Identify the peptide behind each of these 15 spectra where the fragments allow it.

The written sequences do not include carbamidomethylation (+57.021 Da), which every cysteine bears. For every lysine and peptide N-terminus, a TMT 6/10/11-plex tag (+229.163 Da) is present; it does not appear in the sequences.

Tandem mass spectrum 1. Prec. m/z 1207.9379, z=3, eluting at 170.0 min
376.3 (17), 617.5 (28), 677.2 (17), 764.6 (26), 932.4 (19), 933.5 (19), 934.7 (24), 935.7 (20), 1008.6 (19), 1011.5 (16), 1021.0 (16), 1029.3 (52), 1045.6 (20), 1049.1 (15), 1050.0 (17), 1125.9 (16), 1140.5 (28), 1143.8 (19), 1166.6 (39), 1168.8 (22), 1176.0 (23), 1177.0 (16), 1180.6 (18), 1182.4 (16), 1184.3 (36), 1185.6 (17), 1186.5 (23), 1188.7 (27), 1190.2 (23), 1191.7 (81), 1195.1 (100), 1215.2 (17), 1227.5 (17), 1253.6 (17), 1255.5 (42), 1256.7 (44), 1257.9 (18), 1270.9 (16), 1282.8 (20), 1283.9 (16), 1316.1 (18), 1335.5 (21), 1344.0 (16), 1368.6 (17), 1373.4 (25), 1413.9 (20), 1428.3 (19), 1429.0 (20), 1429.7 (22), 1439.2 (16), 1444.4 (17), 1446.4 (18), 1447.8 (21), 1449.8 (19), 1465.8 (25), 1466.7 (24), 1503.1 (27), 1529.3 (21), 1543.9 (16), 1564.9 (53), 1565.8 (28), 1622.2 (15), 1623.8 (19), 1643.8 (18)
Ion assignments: 376.3 y1 | 617.5 y3 | 764.6 y4 | 934.7 y6 | 1168.8 y8 | 1282.8 y9 | 1029.3 y16²⁺ | 1011.5 b7 | 1255.5 b9 | 1465.8 b11 | 1564.9 b12 | 1227.5 b20²⁺ | 1270.9 b21²⁺ | 1344.0 b22²⁺ | 1503.1 b25²⁺ | 1447.8 b11-H2O | 1045.6 b17-H2O²⁺ | 1283.9 y9 13C | 1466.7 b11 13C | 1565.8 b12 13C
Best candidate: LFSASEFEDPIVGEDIECANSM(+15.99)GLFLQK with an M+1 precursor - 70%; or LFSASEFEDPIVGEDIECAN(+0.98)SM(+15.99)GLFLQK - 25%
Deamidation and a 13C precursor both add about 1 Da.

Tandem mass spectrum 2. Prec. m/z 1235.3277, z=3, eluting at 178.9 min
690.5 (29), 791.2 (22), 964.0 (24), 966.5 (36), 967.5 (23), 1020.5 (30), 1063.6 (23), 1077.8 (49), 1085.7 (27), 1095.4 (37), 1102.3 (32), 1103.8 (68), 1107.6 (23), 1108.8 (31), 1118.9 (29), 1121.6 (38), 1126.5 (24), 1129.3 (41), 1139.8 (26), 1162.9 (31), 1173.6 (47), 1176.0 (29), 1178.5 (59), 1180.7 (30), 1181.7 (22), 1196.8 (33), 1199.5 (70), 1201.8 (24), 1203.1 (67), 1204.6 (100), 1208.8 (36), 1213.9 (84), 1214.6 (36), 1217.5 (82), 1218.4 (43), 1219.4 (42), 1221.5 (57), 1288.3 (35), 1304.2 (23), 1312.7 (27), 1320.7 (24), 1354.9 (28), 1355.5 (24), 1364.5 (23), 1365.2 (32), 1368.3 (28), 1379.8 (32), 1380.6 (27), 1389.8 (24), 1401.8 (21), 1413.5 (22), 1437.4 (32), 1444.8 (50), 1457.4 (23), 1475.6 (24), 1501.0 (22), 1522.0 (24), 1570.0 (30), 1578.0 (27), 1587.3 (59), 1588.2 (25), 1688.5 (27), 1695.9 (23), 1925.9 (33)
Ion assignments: 1095.4 y7 | 1379.8 y9 | 1925.9 y14 | 1063.6 y16²⁺ | 1213.9 y19²⁺ | 1312.7 y21²⁺ | 1180.7 b9 | 1162.9 b20²⁺ | 690.5 y9²⁺ or y4 | 966.5 y6 or b7 | 1181.7 b9 13C | 1380.6 y9 13C
Best candidate: VMAPPLQITPQTATVAFDNVHFEYIEGQK with an M+1 precursor - 70%; or AASAHPGMASAQGPVATPSPENGAVPSEATKK - 5%
Another sequence also explains some of the peaks.

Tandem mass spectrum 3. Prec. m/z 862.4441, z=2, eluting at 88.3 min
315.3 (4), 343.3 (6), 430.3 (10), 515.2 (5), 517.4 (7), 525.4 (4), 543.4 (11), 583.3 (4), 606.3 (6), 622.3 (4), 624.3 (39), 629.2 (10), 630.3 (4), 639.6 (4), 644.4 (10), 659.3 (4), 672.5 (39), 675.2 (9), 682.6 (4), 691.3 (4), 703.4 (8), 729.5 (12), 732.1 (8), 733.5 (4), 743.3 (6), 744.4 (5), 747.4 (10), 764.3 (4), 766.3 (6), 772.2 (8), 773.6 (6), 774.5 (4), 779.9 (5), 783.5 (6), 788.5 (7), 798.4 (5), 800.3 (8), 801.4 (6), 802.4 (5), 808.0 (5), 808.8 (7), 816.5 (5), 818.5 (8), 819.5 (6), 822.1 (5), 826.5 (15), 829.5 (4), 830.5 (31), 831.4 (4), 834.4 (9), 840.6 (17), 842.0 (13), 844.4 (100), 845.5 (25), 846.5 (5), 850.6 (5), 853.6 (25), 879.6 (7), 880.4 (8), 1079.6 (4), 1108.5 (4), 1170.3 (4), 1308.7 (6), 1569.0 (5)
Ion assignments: none
Best candidate: no confident match

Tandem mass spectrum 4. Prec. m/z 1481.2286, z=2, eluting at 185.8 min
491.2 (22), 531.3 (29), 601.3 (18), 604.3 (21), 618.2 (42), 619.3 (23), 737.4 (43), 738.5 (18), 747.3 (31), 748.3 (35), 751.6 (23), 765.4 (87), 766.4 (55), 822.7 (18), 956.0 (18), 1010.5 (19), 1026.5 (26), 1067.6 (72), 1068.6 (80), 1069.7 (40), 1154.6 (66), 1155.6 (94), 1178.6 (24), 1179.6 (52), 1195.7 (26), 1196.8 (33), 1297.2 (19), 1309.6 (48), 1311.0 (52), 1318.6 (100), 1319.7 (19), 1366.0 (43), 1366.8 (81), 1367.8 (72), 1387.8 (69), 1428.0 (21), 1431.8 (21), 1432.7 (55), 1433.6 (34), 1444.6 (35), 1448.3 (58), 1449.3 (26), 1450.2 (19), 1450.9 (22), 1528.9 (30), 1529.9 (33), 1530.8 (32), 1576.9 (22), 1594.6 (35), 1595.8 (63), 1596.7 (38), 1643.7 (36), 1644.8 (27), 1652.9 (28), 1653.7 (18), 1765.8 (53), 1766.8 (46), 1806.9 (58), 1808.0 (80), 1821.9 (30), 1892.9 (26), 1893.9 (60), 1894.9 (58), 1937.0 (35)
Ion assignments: 491.2 y2 | 604.3 y3 | 751.6 y4 | 1010.5 y7 | 1067.6 y8 | 1195.7 y9 | 1528.9 y12 | 1643.7 y13 | 1806.9 y14 | 531.3 b2 | 618.2 b3 | 765.4 b4 | 1154.6 b7 | 1432.7 b9 | 1595.8 b10 | 1652.9 b11 | 1765.8 b12 | 1893.9 b13 | 1178.6 y9-NH3 | 601.3 b3-NH3 | 747.3 b4-H2O | 737.4 a4 | 822.7 y13²⁺ or y5 | 619.3 b3 13C | 766.4 b4 13C | 1433.6 b9 13C | 1529.9 y12 13C | 1596.7 b10 13C | 1644.8 y13 13C | 1653.7 b11 13C | 1766.8 b12 13C | 1808.0 y14 13C | 1894.9 b13 13C
Best candidate: DWSFPYEYN(+0.98)YGLQGGMAFLDK with an M+1 precursor - 50%; or DWSFPYEYNYGLQGGMAFLDK with an M+2 precursor - 35%
Deamidation and a 13C precursor both add about 1 Da.
Taxon: Mus musculus

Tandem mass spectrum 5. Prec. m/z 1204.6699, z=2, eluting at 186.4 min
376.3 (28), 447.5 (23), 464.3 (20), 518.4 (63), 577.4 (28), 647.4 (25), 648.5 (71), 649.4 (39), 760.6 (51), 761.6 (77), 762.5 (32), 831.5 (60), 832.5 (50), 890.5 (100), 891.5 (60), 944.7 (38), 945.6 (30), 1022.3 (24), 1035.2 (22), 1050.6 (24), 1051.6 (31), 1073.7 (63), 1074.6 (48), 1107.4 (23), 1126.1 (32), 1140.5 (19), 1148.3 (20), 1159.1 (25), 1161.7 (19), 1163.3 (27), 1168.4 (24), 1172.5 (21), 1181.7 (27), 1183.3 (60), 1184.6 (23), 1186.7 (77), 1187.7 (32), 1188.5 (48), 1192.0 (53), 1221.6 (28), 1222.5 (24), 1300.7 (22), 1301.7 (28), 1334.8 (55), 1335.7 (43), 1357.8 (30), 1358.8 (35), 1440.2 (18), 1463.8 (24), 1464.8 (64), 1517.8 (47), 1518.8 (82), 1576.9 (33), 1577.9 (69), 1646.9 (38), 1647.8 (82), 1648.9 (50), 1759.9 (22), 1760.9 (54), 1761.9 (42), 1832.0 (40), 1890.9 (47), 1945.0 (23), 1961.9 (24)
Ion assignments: 376.3 y1 | 447.5 y2 | 518.4 y3 | 647.4 y4 | 760.6 y5 | 831.5 y6 | 944.7 y7 | 1073.7 y8 | 1186.7 y9 | 1300.7 y10 | 1357.8 y11 | 1517.8 y12 | 1646.9 y13 | 1759.9 y14 | 464.3 b2 | 577.4 b3 | 648.5 b4 | 761.6 b5 | 890.5 b6 | 1050.6 b7 | 1107.4 b8 | 1221.6 b9 | 1334.8 b10 | 1463.8 b11 | 1576.9 b12 | 1647.8 b13 | 1760.9 b14 | 649.4 b4 13C | 762.5 b5 13C | 891.5 b6 13C | 1074.6 y8 13C | 1187.7 y9 13C | 1222.5 b9 13C | 1335.7 b10 13C | 1648.9 b13 13C | 1761.9 b14 13C
Best candidate: FSLALECGNIEIALEAAK with an M+1 precursor - 98%
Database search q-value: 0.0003 | Taxon: Mus musculus

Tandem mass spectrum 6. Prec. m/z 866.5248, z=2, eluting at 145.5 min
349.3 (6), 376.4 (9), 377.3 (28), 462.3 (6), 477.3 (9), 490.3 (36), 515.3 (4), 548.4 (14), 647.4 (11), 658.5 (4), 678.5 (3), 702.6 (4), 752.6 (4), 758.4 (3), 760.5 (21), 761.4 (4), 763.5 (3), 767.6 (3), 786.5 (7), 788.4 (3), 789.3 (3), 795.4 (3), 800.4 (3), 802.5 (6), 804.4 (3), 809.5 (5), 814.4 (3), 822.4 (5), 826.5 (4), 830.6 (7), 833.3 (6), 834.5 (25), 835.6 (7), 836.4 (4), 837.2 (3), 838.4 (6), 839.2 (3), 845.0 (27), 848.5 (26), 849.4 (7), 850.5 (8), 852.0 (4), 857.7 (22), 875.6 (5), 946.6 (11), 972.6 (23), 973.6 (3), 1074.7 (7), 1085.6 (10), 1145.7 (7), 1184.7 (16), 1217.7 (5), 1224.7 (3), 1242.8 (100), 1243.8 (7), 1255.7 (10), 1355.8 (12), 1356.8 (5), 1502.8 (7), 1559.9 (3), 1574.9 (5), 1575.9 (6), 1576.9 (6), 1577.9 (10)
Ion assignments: 376.4 y1 | 477.3 y2 | 548.4 y3 | 647.4 y4 | 760.5 y5 | 875.6 y6 | 946.6 y7 | 1074.7 y8 | 1145.7 y9 | 1242.8 y10 | 1355.8 y11 | 678.5 y11²⁺ | 377.3 b1 | 490.3 b2 | 658.5 b4 | 786.5 b5 | 972.6 b7 | 1085.6 b8 | 1184.7 b9 | 1255.7 b10 | 1356.8 b11 | 1224.7 y10-H2O | 349.3 a1 | 462.3 a2 | 758.4 a5 | 761.4 y5 13C | 973.6 b7 13C | 1243.8 y10 13C
Best candidate: FLPAQADIVATK - 99%
Precursor error: +0.8 ppm | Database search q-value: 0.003 | Taxon: Mus musculus

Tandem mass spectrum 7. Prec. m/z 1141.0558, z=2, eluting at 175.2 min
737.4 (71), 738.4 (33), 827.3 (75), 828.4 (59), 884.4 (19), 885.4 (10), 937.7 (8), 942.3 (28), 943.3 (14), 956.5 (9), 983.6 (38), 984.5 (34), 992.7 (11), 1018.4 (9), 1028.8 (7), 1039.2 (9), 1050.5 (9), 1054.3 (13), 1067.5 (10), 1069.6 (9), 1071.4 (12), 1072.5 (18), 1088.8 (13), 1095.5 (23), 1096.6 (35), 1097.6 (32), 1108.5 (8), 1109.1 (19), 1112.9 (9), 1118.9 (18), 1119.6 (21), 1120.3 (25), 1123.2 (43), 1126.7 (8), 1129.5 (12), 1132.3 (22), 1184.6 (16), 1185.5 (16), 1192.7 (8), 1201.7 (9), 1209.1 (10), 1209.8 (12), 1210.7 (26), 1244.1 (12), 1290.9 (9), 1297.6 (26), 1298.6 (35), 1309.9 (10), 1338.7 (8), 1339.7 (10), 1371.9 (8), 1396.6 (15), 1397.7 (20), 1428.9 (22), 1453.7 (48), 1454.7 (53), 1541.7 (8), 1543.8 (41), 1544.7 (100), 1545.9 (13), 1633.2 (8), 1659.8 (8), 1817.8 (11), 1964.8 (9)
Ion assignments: 827.3 y6 | 942.3 y7 | 1071.4 y8 | 1184.6 y9 | 1297.6 y10 | 1396.6 y11 | 1543.8 y12 | 737.4 b5 | 884.4 b6 | 983.6 b7 | 1096.6 b8 | 1209.8 b9 | 1338.7 b10 | 1453.7 b11 | 1192.7 b9-NH3 | 738.4 b5 13C | 885.4 b6 13C | 943.3 y7 13C | 1454.7 b11 13C
Best candidate: SFGTDFVILEDSICYER with an M+1 precursor - 90%
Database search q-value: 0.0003 | Taxon: Mus musculus

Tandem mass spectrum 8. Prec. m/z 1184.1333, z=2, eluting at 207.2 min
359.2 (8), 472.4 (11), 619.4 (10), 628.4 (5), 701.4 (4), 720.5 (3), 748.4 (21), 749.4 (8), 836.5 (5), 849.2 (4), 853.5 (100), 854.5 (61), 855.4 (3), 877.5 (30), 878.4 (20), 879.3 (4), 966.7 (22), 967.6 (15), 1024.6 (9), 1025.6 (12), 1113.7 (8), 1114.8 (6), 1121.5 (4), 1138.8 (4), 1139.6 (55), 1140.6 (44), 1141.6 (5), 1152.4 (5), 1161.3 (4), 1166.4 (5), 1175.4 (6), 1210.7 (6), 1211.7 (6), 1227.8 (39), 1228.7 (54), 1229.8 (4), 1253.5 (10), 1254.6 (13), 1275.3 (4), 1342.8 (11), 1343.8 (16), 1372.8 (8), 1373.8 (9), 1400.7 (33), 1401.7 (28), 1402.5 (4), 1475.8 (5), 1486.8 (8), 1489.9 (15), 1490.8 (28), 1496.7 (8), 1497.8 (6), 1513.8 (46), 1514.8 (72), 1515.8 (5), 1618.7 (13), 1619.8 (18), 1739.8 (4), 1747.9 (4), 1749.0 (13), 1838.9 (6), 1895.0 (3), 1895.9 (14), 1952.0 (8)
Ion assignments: 628.4 y6 | 853.5 y9 | 966.7 y10 | 1113.7 y11 | 1228.7 y12 | 1343.8 y13 | 1490.8 y14 | 1619.8 y15 | 1749.0 y16 | 1895.9 y17 | 472.4 b2 | 619.4 b3 | 748.4 b4 | 877.5 b5 | 1024.6 b6 | 1139.6 b7 | 1254.6 b8 | 1514.8 b10 | 1739.8 b13 | 1838.9 b14 | 1952.0 b15 | 836.5 y9-NH3 | 1210.7 y12-H2O | 1211.7 y12-NH3 | 1121.5 b7-H2O | 1496.7 b10-H2O | 720.5 a4 | 1486.8 a10 | 1175.4 prec-H2O²⁺ | 749.4 b4 13C | 854.5 y9 13C | 878.4 b5 13C | 967.6 y10 13C | 1114.8 y11 13C | 1140.6 b7 13C | 1229.8 y12 13C | 1515.8 b10 13C
Best candidate: ELFEEFDN(+0.98)FLPGAVIGIAR - 90%
Precursor error: +6.7 ppm | Taxon: Mus musculus

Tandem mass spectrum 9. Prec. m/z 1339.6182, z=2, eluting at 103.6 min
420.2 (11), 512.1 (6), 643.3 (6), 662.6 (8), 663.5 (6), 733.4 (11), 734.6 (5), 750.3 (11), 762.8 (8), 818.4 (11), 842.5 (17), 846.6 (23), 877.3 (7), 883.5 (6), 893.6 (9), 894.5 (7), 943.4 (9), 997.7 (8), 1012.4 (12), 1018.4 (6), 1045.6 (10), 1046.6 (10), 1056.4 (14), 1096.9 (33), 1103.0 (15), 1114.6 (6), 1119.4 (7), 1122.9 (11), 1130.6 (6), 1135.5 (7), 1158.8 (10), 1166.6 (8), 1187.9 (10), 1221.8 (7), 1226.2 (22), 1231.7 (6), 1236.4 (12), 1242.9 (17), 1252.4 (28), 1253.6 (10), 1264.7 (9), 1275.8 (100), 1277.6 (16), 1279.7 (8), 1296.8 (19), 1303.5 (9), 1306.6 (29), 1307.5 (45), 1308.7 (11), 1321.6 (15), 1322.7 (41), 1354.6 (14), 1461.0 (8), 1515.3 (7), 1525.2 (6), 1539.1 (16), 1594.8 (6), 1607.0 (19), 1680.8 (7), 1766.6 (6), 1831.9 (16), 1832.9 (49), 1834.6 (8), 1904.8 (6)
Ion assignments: 420.2 y4 | 893.6 y8 | 1056.4 y9 | 1306.6 y11 | 1831.9 y16 | 733.4 b4 | 846.6 b5 | 943.4 b6 | 1242.9 b9 | 1354.6 b10-NH3 | 734.6 b4 13C | 894.5 y8 13C
Best candidate: NTQCIPEGLESYYTEQDSSAR with an M+1 precursor - 90%
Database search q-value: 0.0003 | Taxon: Mus musculus

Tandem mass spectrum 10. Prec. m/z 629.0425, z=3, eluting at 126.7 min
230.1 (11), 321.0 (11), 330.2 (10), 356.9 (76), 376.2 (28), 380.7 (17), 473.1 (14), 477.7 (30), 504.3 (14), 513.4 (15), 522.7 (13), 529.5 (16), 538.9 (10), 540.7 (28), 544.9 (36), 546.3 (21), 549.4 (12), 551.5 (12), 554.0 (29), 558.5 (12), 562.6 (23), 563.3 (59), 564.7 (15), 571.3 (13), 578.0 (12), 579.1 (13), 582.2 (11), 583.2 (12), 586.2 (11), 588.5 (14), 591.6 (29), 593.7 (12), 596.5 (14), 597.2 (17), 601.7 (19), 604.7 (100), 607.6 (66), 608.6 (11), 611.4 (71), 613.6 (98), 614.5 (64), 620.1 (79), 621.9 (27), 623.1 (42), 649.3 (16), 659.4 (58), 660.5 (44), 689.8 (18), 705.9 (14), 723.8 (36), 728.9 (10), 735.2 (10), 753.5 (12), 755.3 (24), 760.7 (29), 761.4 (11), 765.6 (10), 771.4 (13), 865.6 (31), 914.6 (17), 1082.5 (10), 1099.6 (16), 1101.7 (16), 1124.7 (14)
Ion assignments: 376.2 y1 | 562.6 y2 | 659.4 y3 | 760.7 y4 | 771.4 y11²⁺ | 356.9 b4²⁺ | 513.4 b7²⁺ | 1124.7 b8 | 563.3 b8²⁺ | 613.6 b9²⁺ | 755.3 b11²⁺ | 604.7 b9-H2O²⁺ | 623.1 prec-H2O³⁺
Best candidate: NRPDVLTVTPWK with an M+1 precursor - 98%
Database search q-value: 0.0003 | Taxon: Mus musculus

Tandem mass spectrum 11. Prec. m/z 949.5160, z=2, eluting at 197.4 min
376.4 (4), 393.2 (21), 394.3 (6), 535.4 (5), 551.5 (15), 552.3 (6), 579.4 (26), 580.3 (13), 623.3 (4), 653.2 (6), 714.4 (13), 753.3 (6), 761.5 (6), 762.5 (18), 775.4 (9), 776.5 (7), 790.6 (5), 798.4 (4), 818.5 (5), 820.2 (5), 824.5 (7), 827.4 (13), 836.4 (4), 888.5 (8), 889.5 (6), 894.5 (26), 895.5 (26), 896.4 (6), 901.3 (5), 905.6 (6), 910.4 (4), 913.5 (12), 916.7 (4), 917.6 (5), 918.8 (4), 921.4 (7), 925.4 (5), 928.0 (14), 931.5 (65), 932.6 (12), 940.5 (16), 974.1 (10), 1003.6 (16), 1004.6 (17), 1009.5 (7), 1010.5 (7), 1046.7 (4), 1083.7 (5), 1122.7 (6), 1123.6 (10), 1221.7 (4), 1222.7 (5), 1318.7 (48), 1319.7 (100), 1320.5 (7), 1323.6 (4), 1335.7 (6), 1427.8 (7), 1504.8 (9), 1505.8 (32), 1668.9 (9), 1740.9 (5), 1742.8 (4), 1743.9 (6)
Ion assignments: 894.5 y8 | 1009.5 y9 | 1122.7 y10 | 1221.7 y11 | 1318.7 y12 | 1504.8 y13 | 393.2 b1 | 579.4 b2 | 775.4 b4 | 888.5 b5 | 1003.6 b6 | 551.5 a2 | 394.3 b1 13C | 580.3 b2 13C
Best candidate: YWPVLDATFVMVAR with an M+1 precursor - 80%

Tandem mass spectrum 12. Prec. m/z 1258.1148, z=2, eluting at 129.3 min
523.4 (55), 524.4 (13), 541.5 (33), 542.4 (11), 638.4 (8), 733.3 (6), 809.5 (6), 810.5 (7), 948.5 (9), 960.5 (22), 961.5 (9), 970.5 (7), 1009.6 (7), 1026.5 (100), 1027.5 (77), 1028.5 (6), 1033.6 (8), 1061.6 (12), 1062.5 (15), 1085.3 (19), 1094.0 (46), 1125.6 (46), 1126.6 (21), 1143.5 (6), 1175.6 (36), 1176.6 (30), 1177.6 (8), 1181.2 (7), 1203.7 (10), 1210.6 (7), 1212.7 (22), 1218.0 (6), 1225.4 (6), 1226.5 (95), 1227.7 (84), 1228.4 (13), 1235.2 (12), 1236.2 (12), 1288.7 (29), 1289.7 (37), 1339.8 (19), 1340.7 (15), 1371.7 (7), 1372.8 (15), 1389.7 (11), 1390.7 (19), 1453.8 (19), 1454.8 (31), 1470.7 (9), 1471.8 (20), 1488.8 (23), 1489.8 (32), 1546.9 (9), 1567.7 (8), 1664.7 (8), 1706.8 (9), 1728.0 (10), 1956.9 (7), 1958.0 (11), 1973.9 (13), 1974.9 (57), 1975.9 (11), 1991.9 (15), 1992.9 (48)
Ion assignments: 523.4 y2 | 638.4 y3 | 809.5 y5 | 1026.5 y7 | 1125.6 y8 | 1226.5 y9 | 1339.8 y10 | 1453.8 y11 | 541.5 b3 | 948.5 b6 | 1061.6 b7 | 1175.6 b8 | 1288.7 b9 | 1389.7 b10 | 1488.8 b11 | 1991.9 b16 | 1009.6 y7-NH3 | 1956.9 y15-NH3 | 1371.7 b10-H2O | 1372.8 b10-NH3 | 1470.7 b11-H2O | 1471.8 b11-NH3 | 1974.9 b16-NH3 | 1033.6 a7 | 1973.9 y15 or b16-H2O | 524.4 y2 13C | 542.4 b3 13C | 1027.5 y7 13C | 1126.6 y8 13C | 1176.6 b8 13C | 1227.7 y9 13C | 1340.7 y10 13C | 1975.9 b16-NH3 13C
Best candidate: VPDSCCINITVGCGNDFK with an M+1 precursor - 65%; or VPDSCCINITVGCGN(+0.98)DFK - 30%
Deamidation and a 13C precursor both add about 1 Da.
Taxon: Mus musculus

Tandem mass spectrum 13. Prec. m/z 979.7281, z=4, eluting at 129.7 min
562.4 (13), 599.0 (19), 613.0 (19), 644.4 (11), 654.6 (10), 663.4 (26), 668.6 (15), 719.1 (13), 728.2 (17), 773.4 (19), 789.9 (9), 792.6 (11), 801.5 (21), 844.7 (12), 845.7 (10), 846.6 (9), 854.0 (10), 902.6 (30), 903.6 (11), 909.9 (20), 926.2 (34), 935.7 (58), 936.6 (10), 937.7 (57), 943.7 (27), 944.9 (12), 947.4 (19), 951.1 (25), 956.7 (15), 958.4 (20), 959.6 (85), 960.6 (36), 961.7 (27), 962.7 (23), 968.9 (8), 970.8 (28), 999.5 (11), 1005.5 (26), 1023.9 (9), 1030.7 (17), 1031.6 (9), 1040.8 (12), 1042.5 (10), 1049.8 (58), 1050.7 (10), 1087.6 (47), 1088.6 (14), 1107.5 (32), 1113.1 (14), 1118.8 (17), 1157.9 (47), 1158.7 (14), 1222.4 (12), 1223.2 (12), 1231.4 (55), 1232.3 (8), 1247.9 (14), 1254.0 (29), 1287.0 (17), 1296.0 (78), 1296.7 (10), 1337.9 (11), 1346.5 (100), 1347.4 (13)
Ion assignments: 562.4 y2 | 902.6 y6 | 668.6 y9²⁺ | 935.7 y13²⁺ | 1049.8 y15²⁺ | 1107.5 y16²⁺ | 1157.9 y17²⁺ | 1231.4 y18²⁺ | 1296.0 y19²⁺ | 1346.5 y20²⁺ | 644.4 b4 | 773.4 b5 | 844.7 b6 | 959.6 b7 | 1030.7 b8 | 1087.6 b9 | 613.0 b10²⁺ | 663.4 b11²⁺ | 728.2 b12²⁺ | 801.5 b13²⁺ | 1023.9 b17²⁺ | 903.6 y6 13C | 960.6 b7 13C | 1031.6 b8 13C | 1088.6 b9 13C
Best candidate: SLLTEADAGHTEFTDEVYQNENRYPGGEWK with an M+1 precursor - 98%
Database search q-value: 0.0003 | Taxon: Mus musculus

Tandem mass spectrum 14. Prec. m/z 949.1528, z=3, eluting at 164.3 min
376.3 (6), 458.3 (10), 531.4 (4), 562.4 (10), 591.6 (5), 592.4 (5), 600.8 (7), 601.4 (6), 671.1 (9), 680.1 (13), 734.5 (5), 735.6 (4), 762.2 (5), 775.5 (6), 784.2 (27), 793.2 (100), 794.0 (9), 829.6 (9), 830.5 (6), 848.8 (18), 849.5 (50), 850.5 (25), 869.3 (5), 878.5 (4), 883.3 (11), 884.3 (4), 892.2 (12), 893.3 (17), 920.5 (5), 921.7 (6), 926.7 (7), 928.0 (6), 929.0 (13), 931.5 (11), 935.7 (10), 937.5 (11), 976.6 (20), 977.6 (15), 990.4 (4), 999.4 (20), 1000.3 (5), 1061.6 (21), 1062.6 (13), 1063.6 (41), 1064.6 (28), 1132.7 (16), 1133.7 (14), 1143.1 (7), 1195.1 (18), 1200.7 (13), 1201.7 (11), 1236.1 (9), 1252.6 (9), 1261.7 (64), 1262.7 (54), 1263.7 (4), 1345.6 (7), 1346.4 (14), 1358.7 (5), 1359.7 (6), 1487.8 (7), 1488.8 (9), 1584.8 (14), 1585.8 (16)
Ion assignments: 376.3 y1 | 562.4 y2 | 829.6 y5 | 976.6 y6 | 1063.6 y7 | 1200.7 y8 | 600.8 y8²⁺ | 1584.8 y12 | 793.2 y12²⁺ | 893.3 y14²⁺ | 999.4 y16²⁺ | 1195.1 y19²⁺ | 458.3 b2 | 734.5 b4 | 849.5 b5 | 1061.6 b7 | 1132.7 b8 | 1261.7 b9 | 892.2 b14²⁺ | 935.7 b15²⁺ | 1236.1 b20²⁺ | 931.5 b6-NH3 | 883.3 b14-H2O²⁺ | 926.7 b15-H2O²⁺ | 920.5 a6 | 671.1 b10-H2O²⁺ or y10-H2O²⁺ | 680.1 y10²⁺ or b10²⁺ | 830.5 y5 13C | 850.5 b5 13C | 977.6 y6 13C | 1062.6 b7 13C | 1064.6 y7 13C | 1133.7 b8 13C | 1201.7 y8 13C | 1262.7 b9 13C | 1585.8 y12 13C
Best candidate: IDFEDVIAEPEGTHSFD(-18.01)GIWK - 80%

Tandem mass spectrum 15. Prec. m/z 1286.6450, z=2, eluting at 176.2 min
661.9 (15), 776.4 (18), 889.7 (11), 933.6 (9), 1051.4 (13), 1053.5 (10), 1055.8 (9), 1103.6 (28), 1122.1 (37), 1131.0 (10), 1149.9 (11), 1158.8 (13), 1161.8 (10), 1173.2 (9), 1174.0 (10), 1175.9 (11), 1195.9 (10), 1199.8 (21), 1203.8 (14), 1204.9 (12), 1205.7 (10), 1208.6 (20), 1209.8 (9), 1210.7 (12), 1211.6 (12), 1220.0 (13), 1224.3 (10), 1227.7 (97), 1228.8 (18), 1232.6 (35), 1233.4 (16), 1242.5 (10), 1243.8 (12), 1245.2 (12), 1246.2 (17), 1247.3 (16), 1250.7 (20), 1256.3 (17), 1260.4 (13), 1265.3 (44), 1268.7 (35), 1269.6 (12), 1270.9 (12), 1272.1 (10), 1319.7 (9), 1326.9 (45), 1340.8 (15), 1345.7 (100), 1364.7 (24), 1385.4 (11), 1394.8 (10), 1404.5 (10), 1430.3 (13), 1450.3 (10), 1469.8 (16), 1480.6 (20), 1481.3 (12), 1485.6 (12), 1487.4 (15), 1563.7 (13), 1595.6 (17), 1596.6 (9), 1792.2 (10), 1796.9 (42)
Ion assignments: 776.4 y7 | 1227.7 y11 | 1340.8 y12 | 1469.8 y13 | 1103.6 b7 | 1232.6 b8 | 1345.7 b9 | 1796.9 b13 | 1228.8 y11 13C
Best candidate: MYSYVTEELPQLINANFPVD - 90%
Precursor error: -0.6 ppm | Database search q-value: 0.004 | Taxon: Mus musculus

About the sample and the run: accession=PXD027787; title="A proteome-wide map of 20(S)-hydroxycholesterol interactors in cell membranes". Source organism: Mus musculus. Conditions of this sample: strain: NIH3T3; material: cell lysate; extract: biotinylated 20(S)-hydroxycholesterol probe pulldown; method: TMT6plex labelling, real-time search. The proteins had been digested by trypsin. The fragments were produced by CID. The fragment scans are low resolution (about ±0.5 m/z).